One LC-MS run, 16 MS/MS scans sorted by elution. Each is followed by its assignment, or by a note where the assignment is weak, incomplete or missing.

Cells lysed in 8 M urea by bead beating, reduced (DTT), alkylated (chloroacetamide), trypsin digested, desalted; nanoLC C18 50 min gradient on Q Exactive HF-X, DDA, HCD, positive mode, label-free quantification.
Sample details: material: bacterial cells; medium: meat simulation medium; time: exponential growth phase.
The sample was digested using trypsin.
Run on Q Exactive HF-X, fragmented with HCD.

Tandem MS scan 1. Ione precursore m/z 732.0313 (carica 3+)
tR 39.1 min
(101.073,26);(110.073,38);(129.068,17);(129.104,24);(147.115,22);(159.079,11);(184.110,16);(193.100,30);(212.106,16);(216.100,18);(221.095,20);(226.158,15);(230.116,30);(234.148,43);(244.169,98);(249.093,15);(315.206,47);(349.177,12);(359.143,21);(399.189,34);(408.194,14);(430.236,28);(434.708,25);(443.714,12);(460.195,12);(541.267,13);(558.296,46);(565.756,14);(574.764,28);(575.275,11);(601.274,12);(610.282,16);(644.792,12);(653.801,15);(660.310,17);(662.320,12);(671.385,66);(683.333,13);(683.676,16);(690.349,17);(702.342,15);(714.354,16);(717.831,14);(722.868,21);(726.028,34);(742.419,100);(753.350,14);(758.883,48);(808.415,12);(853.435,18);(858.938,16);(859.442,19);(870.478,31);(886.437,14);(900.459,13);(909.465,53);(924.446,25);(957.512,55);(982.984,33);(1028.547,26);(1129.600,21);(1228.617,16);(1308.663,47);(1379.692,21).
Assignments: none made
Assignment: none found
Observed mass: 2193.072 Da

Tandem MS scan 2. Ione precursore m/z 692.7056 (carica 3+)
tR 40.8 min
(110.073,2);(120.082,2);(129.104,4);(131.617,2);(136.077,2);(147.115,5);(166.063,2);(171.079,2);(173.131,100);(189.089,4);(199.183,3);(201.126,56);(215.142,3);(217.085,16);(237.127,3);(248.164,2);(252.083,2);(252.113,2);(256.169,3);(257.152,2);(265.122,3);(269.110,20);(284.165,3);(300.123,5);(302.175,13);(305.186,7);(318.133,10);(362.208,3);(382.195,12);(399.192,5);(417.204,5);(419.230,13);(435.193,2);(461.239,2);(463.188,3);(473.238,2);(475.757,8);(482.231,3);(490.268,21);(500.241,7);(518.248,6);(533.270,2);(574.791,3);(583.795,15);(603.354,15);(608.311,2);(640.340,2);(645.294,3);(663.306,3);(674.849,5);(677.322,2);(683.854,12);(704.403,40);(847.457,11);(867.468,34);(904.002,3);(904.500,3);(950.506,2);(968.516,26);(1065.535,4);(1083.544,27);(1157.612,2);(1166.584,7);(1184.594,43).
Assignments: 147.12 y1 +K, 362.21 y3 +TN, 847.46 y16++, 904.00 y17++ +I, 269.11 b2 +MH, 382.20 b3 +I, 129.10 y1-H2O, 461.24 b4-H2O, 110.07 H immonium, 904.50 y17++ 13C
Assignment: MHIPTVIHEQNSVAGVTNK via the M+1 peak 0.60; else anything else 0.40
Observed mass: 2075.095 Da (M+1 peak)

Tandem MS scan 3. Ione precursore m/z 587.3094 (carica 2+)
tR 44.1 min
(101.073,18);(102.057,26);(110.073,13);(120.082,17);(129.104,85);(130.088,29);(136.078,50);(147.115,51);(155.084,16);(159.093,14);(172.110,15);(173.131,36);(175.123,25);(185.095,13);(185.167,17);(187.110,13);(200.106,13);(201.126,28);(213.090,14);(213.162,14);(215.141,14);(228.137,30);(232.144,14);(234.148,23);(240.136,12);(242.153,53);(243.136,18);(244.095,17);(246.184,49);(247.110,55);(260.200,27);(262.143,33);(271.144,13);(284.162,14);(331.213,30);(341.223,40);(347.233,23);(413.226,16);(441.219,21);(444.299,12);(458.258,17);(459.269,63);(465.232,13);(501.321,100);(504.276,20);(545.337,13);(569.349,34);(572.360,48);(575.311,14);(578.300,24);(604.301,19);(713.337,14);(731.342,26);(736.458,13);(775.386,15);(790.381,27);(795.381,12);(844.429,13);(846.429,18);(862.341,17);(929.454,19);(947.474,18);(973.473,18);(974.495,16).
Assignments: 262.14 y2 +KD, 604.30 y5 +DQV, 790.38 y6 +W, 200.11 b2 +QA, 271.14 b3 +A, 795.38 b7-H2O, 101.07 a1, 172.11 a2, 578.30 prec-H2O++, 159.09 W immonium
Assignment: QAALWDQVKD 0.60; else anything else 0.40
Observed mass: 1172.604 Da

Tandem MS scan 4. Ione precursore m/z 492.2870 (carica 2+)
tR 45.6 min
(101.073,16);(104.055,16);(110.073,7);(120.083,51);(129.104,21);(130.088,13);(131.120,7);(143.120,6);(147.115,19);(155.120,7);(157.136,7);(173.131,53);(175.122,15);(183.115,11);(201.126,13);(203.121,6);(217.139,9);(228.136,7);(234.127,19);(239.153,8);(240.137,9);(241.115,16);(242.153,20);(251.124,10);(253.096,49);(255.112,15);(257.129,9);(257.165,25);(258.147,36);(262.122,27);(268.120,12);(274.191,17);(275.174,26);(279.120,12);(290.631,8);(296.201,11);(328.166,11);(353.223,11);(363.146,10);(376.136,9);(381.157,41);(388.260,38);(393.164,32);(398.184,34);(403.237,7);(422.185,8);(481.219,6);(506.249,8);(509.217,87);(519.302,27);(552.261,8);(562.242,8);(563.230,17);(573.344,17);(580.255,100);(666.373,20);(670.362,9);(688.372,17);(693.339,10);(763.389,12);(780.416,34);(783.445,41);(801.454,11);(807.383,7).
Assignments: 175.12 y1 +R, 274.19 y2 +V, 403.24 y3 +E, 573.34 y5 +GI, 670.36 y6 +D(-18.01), 783.45 y7 +L, 201.13 b2 +TV, 257.17 y2-NH3, 183.12 b2-H2O, 296.20 b3-H2O, 173.13 a2
Assignment: TVLD(-18.01)GIEVR 0.50; else T(-18.01)VLDGIEVR 0.05; else anything else 0.45
Too few site-determining ions to place the modification firmly.
Observed mass: 982.559 Da

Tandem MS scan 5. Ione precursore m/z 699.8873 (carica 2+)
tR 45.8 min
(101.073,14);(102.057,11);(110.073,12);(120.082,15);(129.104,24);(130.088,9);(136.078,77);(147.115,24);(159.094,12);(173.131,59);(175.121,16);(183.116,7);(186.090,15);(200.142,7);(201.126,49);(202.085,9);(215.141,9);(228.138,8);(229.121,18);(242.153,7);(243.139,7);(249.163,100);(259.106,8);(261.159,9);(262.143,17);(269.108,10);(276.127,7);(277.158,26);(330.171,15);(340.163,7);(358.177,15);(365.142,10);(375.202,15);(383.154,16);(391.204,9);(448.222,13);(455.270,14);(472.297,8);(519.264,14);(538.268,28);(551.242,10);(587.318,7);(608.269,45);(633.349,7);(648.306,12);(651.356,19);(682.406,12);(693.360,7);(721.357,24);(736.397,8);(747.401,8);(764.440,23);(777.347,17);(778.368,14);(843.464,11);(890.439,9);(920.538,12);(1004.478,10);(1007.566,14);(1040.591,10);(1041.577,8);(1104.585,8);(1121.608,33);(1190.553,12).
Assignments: 147.12 y1 +K, 261.16 y2 +N, 375.20 y3 +N, 538.27 y4 +Y, 651.36 y5 +L, 764.44 y6 +L, 920.54 y8 +GV, 1007.57 y9 +S, 1121.61 y10 +N, 277.16 b2 +YI, 391.20 b3 +N, 129.10 y1-H2O, 130.09 y1-NH3, 358.18 y3-NH3, 1104.59 y10-NH3, 843.46 b8-NH3, 249.16 a2, 200.14 int IN-CO, 202.09 int NS, 228.14 int IN, 259.11 int NSG, 136.08 Y immonium
Assignment: YINSGVLLYNNK via the M+1 peak 0.99
Source protein: Glycosyltransferase (C122C_1331, A0ABP2B993); Observed mass: 1397.760 Da (M+1 peak)

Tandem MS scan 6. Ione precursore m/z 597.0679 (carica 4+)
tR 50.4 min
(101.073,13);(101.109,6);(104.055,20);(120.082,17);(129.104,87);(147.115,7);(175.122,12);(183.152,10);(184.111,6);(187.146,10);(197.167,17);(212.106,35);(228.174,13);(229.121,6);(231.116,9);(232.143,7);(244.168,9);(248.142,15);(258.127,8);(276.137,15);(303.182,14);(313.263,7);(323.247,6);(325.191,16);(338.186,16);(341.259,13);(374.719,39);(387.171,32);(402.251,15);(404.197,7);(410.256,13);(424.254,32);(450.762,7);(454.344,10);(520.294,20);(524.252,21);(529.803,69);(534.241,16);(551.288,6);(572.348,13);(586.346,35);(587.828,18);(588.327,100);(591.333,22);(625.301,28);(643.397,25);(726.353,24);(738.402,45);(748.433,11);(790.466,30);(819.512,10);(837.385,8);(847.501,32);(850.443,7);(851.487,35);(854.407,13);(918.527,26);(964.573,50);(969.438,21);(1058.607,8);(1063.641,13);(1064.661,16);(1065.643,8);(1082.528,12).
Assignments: 175.12 y1 +R, 338.19 y2 +Y, 524.25 y4 +GE, 625.30 y5 +T, 726.35 y6 +T, 854.41 y7 +Q, 969.44 y8 +D, 1082.53 y9 +L, 748.43 b7, 374.72 b7++, 847.50 b8 +V, 424.25 b8++, 1058.61 b10 +PN, 529.80 b10++, 586.35 b11++ +I, 837.39 y7-NH3, 325.19 int PNI, 101.07 Q immonium, 104.06 M immonium
Assignment: RGHIGLNVPNIMLDQTTGEYR via the M+1 peak 0.99
Source protein: Large ribosomal subunit protein bL32 (rpmF, A0AB35FXS0); Observed mass: 2384.242 Da (M+1 peak)

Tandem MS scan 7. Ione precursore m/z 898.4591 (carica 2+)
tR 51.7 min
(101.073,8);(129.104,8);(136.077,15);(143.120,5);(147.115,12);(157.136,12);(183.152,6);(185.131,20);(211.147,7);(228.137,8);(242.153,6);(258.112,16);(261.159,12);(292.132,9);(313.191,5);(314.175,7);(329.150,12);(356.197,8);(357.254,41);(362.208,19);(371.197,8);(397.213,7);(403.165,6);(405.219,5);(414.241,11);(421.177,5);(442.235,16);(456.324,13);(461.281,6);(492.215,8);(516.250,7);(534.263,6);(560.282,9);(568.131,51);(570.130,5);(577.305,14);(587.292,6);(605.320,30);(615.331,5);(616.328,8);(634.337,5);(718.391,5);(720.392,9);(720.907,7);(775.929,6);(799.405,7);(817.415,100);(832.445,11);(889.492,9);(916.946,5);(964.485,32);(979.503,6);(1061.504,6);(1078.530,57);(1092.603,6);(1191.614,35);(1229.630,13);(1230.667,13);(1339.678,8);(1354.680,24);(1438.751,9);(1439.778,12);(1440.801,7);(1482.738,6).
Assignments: 147.12 y1 +K, 261.16 y3 +GG, 362.21 y4 +T, 461.28 y5 +V, 817.42 y9, 964.49 y10 +F, 1078.53 y11 +N, 1191.61 y12 +I, 1354.68 y13 +Y, 1482.74 y15 +GA, 185.13 b2 +LA, 314.18 b3 +E, 371.20 b4 +G, 442.24 b5 +A, 718.39 b7 +YI, 979.50 b9 +NF, 129.10 y1-H2O, 799.41 y9-H2O, 1061.50 y11-NH3, 587.29 b6-H2O, 157.14 a2, 414.24 a5, 228.14 int IN, 258.11 int AEG, 292.13 int GAY, 329.15 int AEGA, 405.22 int GAYI, 421.18 int EGAY, 136.08 Y immonium
Assignment: LAEGAYINFPS(+27.99)GSVTGGK 0.45; else LAEGAYINFPSGS(+27.99)VTGGK 0.45
Too few site-determining ions to place the modification firmly.
Source protein: PTS mannose/fructose/sorbose transporter family subunit IID (KII88_09050, A0AB35G1J2); Observed mass: 1794.904 Da

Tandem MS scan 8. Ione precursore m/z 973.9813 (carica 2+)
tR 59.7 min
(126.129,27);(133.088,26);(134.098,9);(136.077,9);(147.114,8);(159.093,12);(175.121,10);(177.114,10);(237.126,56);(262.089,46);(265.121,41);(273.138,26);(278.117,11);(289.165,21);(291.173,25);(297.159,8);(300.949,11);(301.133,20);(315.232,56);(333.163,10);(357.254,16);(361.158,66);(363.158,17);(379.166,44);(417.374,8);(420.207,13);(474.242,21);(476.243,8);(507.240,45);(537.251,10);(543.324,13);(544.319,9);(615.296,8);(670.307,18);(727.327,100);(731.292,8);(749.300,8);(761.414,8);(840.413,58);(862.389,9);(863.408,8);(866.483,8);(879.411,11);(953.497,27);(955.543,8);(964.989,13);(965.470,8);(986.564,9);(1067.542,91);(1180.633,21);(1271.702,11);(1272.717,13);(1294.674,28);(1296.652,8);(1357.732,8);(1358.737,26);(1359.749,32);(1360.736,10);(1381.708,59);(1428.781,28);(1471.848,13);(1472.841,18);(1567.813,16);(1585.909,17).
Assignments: 175.12 y1 +R, 289.17 y3 +GG, 420.21 y4 +M, 507.24 y5 +S, 670.31 y6 +Y, 727.33 y7 +G, 840.41 y8 +L, 953.50 y9 +L, 1067.54 y10 +N, 1180.63 y11 +I, 1294.67 y12 +N, 1381.71 y13 +S, 265.12 b2 +TY, 379.17 b3 +N, 879.41 b7, 361.16 b3-H2O, 749.30 b6-NH3, 862.39 b7-NH3, 237.13 a2, 273.14 int NW-CO, 278.12 int YN, 301.13 int NW, 136.08 Y immonium, 159.09 W immonium
Assignment: TYNWSNINLLGYSMGGR via the M+1 peak 0.99
Source protein: Putative 2-succinyl-6-hydroxy-2,4-cyclohexadiene-1-carboxylate synthase (menH, A0A9Q3XU69); Observed mass: 1945.948 Da (M+1 peak)

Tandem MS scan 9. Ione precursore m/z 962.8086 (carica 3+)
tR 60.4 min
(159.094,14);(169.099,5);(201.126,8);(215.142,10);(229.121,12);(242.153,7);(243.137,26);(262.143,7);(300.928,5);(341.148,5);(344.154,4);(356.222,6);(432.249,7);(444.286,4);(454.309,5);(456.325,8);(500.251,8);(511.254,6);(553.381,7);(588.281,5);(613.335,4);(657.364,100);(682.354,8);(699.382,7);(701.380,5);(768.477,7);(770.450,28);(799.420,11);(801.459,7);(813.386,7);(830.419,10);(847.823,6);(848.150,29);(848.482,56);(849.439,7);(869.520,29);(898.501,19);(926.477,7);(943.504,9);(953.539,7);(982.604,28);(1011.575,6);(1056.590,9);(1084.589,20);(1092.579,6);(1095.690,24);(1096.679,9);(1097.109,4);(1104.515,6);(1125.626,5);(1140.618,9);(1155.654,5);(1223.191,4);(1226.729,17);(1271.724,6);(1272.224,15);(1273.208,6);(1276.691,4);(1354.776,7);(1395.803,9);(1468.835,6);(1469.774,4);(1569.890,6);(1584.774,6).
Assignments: 1104.52 y9, 898.50 b7, 1084.59 b8 +W, 159.09 W immonium
Assignment: RPLLMTWWPDQQTQADYLNYMSK via the M+1 peak 0.55; else anything else 0.45
Observed mass: 2885.404 Da (M+1 peak)

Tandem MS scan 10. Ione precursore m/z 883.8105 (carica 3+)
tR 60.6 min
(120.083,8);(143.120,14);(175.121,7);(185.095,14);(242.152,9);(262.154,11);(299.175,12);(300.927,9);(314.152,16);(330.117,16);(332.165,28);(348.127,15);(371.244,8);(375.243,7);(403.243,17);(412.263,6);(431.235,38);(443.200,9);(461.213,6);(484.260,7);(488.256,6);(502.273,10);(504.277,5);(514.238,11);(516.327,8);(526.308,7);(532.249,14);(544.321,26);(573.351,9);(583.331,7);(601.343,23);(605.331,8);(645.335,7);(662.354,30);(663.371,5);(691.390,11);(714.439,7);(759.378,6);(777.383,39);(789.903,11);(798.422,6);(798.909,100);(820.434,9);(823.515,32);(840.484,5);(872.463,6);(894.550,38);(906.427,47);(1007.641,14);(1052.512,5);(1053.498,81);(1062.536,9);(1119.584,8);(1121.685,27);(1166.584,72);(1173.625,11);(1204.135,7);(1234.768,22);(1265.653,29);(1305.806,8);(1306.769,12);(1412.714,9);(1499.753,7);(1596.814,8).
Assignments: 175.12 y1 +R, 1173.63 y10, 1062.54 y19++, 1204.14 y22++ +GLI, 242.15 b2 +IQ, 299.18 b3 +G, 412.26 b4 +L, 798.42 y7-NH3, 120.08 F immonium
Assignment: IQGLITGADDYVTKPFNPLEVMAR via the M+1 peak 0.55; else anything else 0.45
Observed mass: 2648.410 Da (M+1 peak)

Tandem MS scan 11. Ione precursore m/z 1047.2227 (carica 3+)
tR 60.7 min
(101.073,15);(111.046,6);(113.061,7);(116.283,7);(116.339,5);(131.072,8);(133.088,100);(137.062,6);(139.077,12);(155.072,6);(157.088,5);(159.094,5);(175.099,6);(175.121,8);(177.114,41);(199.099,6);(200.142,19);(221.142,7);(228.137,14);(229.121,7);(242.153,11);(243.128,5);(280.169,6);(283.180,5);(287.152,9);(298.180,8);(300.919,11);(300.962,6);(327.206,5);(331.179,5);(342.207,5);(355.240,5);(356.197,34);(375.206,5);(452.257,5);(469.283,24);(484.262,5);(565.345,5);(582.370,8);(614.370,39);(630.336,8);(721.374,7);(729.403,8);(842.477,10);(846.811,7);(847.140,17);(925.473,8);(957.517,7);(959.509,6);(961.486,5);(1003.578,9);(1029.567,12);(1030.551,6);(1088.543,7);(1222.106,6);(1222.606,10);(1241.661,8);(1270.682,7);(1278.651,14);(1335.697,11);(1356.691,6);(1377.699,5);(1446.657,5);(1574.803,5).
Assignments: 175.12 y1 +R, 614.37 y5, 729.40 y6 +D, 842.48 y7 +I, 957.52 y8 +D, 1241.66 y11 +GNL, 1356.69 y12 +N(+0.98), 1574.80 y14 +FA, 1222.11 y22++, 1278.65 y23++ +L, 228.14 b2 +NL, 356.20 b3 +Q, 469.28 b4 +L, 582.37 b5 +I, 452.26 b4-NH3, 565.35 b5-NH3, 200.14 a2, 342.21 int LDI, 355.24 int LQL, 101.07 Q immonium, 1222.61 y22++ 13C
Assignment: NLQLILNAM(+15.99)NVHSVFAN(+0.98)GNLDIDPTQIR via the M+2 peak 0.90
Observed mass: 3138.646 Da (M+2 peak)

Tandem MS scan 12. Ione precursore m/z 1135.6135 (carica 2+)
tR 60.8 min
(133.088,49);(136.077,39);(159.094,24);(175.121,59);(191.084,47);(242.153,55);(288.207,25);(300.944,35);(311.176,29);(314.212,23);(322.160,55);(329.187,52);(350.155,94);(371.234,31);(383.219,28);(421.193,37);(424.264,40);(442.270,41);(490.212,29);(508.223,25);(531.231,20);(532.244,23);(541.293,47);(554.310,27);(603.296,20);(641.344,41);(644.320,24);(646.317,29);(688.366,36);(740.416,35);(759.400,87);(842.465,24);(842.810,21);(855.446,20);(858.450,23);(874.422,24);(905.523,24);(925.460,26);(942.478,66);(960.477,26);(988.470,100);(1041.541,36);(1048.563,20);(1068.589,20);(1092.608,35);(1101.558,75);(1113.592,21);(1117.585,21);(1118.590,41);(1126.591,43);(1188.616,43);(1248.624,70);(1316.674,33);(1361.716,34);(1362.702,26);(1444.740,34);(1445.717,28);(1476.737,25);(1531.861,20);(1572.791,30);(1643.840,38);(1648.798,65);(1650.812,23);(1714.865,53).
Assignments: 175.12 y1 +R, 288.21 y2 +L, 554.31 y4 +HE, 641.34 y5 +S, 740.42 y6 +V, 855.45 y7 +D, 942.48 y8 +S, 1041.54 y9 +V, 1188.62 y10 +F, 1316.67 y11 +Q, 1444.74 y12 +Q, 1572.79 y13 +Q, 1643.84 y14 +A, 1714.87 y15 +A, 242.15 b2 +LQ, 329.19 b3 +S, 442.27 b4 +L, 925.46 y8-NH3, 311.18 b3-H2O, 424.26 b4-H2O, 1126.59 prec-NH3++, 314.21 int SLI
Assignment: LQSLIAAQQQFVSDVSHELR via the M+1 peak 0.99
Observed mass: 2269.212 Da (M+1 peak)

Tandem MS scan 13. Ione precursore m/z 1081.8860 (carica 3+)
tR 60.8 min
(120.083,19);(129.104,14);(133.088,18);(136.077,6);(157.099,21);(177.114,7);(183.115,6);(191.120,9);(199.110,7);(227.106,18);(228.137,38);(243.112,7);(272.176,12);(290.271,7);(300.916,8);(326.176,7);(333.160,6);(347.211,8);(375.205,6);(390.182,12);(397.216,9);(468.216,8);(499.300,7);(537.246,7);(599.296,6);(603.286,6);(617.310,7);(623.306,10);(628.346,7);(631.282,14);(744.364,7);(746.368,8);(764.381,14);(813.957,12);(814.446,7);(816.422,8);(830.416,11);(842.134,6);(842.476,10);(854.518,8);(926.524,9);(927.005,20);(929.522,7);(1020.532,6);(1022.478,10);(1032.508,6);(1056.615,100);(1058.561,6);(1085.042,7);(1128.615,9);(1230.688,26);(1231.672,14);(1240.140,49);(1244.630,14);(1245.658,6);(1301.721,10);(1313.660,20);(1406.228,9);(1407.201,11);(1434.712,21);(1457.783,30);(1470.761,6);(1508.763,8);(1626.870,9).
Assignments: 272.18 y2 +PR, 499.30 y4 +NI, 628.35 y5 +E, 854.52 y7 +LL, 1457.78 y12, 1020.53 y17++, 1085.04 y18++ +E, 1240.14 y21++ +PNV, 1313.66 y22++ +F, 1406.23 y24++ +GQ, 1434.71 y25++ +G, 157.10 b2 +GV, 228.14 b3 +A, 375.21 b4 +F, 617.31 b7 +GGQ, 764.38 b8 +F, 599.30 b7-H2O, 746.37 b8-H2O, 129.10 a2, 347.21 a4, 243.11 int GGQ, 333.16 int GQF, 390.18 int FGGQ, 120.08 F immonium, 136.08 Y immonium
Assignment: GVAFGGQFPNVEVMSHQPDEYVLLENIPR via the M+1 peak 0.90
Observed mass: 3242.636 Da (M+1 peak)

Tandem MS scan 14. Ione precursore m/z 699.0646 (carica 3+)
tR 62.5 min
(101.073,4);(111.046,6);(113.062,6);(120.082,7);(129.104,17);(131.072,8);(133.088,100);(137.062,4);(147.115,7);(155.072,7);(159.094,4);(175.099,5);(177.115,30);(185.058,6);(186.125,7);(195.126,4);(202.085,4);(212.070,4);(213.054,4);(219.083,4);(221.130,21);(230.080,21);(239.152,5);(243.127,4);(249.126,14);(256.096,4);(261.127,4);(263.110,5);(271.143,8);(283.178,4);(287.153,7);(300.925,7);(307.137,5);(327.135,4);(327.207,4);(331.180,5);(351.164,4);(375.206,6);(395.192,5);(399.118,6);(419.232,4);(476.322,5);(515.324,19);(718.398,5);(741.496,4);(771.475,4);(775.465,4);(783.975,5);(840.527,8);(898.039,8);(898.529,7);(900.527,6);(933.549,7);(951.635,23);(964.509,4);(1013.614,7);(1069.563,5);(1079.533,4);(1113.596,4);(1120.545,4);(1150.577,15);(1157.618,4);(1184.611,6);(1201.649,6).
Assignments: 147.12 y1 +K, 515.32 y5, 741.50 y7 +LI, 951.64 y9 +PI, 476.32 y9++, 783.98 y14++, 840.53 y15++ +L, 898.04 y16++ +D, 933.55 y17++ +A, 230.08 b2 +DN, 129.10 y1-H2O, 775.47 y14-NH3++, 212.07 b2-H2O, 213.05 b2-NH3, 399.12 b4-NH3, 202.09 a2, 101.07 Q immonium
Assignment: DNADLQN(+0.98)MLKPILIPTGIK 0.75; else DNADLQ(+0.98)NMLKPILIPTGIK 0.10
Too few site-determining ions to place the modification firmly.
Source protein: dUTP diphosphatase (KIJ12_00165, A0A9Q3STV9); Observed mass: 2094.172 Da

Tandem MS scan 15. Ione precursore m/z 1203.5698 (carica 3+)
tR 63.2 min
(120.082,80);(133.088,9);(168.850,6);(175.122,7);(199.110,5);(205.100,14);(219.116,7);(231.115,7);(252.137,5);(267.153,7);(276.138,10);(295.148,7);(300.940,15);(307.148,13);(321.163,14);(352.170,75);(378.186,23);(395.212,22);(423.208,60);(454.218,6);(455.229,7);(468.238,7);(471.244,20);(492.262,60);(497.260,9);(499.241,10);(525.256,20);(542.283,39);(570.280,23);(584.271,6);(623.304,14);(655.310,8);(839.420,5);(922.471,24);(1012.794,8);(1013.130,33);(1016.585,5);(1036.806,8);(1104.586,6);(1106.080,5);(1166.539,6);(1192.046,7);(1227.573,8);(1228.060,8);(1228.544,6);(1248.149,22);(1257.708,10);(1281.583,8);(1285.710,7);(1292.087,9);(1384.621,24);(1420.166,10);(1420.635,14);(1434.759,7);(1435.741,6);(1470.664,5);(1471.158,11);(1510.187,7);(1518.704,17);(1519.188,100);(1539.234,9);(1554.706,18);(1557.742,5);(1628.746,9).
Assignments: 175.12 y1 +R, 395.21 y3 +GY, 492.26 y4 +P, 623.30 y5 +M, 922.47 y7 +WL, 1192.05 y20++, 1227.57 y21++ +A, 1292.09 y22++ +E, 1384.62 y24++ +GQ, 1470.66 y26++ +TA, 1519.19 y27++ +P, 1554.71 y28++ +A, 205.10 b2 +FG, 352.17 b3 +F, 499.24 b4 +F, 570.28 b5 +A, 839.42 b8 +PTA, 1228.06 b23++, 321.16 y2-NH3, 378.19 y3-NH3, 1510.19 y27-H2O++, 471.24 a4, 542.28 a5, 199.11 int PT, 219.12 int FA, 267.15 int FF-CO, 295.15 int FF, 423.21 int GFFA, 455.23 int PTAGQ, 584.27 int PTAGQE, 120.08 F immonium, 1471.16 y26++ 13C
Assignment: FGFFAPTAGQEASQM(+15.99)ASSYAFKNDDWLMPGYR via the M+2 peak 0.85; else anything else 0.15
Source protein: 2-oxoisovalerate dehydrogenase subunit alpha (KII88_07220, A0AB35G166); Observed mass: 3607.688 Da (M+2 peak)

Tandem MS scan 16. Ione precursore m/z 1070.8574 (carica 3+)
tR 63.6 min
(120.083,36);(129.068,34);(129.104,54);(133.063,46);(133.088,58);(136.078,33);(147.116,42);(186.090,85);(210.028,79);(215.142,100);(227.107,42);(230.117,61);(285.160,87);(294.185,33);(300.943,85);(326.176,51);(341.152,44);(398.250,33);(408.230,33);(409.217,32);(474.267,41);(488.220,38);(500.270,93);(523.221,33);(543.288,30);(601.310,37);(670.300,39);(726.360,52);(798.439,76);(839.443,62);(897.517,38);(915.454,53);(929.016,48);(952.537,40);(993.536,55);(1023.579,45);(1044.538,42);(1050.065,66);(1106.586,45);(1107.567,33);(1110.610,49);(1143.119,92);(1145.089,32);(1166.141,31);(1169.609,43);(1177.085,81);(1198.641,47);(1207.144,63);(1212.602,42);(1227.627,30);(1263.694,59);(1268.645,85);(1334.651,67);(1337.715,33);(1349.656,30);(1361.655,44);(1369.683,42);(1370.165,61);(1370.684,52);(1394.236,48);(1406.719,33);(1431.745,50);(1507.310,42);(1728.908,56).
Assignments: 500.27 y4, 798.44 y7 +GQL, 897.52 y8 +V, 1044.54 y9 +M(+15.99), 1361.66 y12 +DMA, 1177.09 y20++, 1212.60 y21++ +A, 1369.68 y24++ +ADQ, 543.29 b5, 326.18 b3-H2O, 215.14 a2
Assignment: EITQADQAPELWHTVEDMAM(+15.99)VGQLPMPR via the M+1 peak 0.55; else anything else 0.45
Observed mass: 3209.550 Da (M+1 peak)